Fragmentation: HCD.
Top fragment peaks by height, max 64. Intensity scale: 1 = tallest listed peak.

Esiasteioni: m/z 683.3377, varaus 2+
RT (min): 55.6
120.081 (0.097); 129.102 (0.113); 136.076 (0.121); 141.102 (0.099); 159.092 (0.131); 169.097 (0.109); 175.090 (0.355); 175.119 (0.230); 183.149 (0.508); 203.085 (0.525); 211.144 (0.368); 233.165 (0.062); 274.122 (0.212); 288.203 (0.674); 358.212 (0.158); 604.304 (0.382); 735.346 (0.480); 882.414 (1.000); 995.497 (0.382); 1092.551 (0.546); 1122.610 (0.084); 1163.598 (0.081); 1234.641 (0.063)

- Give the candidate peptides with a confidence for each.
  MAAPLFMSNDLR
Estimated confidence: 0.99

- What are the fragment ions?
  882.414: y7+, 288.203: y2+, 1092.551: y9+, 203.085: b2+, 183.149: internal PL-CO, 735.346: y6+, 604.304: y5+, 995.497: y8+, 211.144: internal PL, 175.090: a2+, 175.119: y1+, 274.122: b3+, 358.212: internal PLF, 169.097: internal AP, 141.102: internal AP-CO, 120.081: immonium F, 1163.598: y10+